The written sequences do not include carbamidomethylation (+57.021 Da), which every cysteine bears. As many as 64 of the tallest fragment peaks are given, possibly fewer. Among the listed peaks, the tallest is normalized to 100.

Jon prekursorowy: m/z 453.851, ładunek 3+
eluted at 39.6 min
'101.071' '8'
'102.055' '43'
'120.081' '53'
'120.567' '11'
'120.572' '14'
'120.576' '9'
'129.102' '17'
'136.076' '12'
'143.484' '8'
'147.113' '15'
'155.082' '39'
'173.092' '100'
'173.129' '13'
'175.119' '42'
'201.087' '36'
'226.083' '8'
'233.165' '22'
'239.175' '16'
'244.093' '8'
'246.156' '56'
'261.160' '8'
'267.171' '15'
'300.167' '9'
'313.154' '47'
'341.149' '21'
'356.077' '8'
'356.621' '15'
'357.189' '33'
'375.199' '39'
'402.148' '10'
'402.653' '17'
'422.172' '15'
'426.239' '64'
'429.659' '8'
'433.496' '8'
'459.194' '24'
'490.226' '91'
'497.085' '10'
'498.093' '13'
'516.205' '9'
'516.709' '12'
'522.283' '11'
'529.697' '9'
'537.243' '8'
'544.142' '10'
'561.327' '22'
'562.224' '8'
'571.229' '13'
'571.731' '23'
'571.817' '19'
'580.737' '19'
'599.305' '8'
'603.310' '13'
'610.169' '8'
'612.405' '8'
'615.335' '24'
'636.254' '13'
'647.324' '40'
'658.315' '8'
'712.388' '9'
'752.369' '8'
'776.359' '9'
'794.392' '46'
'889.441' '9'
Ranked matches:
1. AEQDLFIDEAR + an iron(III) ion in place of three protons (+52.911 Da) (site open) - 0.90
From protein: Condensin complex subunit dpy-26 (dpy-26, G5EGE9)
Protein's organism: Caenorhabditis elegans
Measured neutral mass: 1358.531 Da
Peak annotations: [(101.07, "Q immonium"), (102.06, "E immonium"), (120.08, "F immonium"), (173.09, "a2"), (175.12, "y1"), (201.09, "b2"), (246.16, "y2"), (357.19, "y3-H2O"), (375.20, "y3"), (490.23, "y4"), (497.09, "b4"), (516.21, "y8^2"), (571.23, "y9-H2O^2"), (603.31, "y5"), (610.17, "b5")]

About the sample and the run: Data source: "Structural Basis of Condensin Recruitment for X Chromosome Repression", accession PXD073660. Source species: Caenorhabditis elegans. Recombinant proteins cross-linked with 0.5 mM BS3, cross-linked bands excised from SDS-PAGE, in-gel trypsin digest; Vanquish Neo with 50 cm µPAC Neo column, 60 min gradient; Orbitrap Ascend DDA, stepped HCD. Recorded for this sample: treatment: BS3 cross-linking; dose: 0.5 mM BS3; extract: in-gel trypsin digest of cross-linked bands. Cleaved with trypsin. The experiment used Orbitrap Ascend as its mass spectrometer.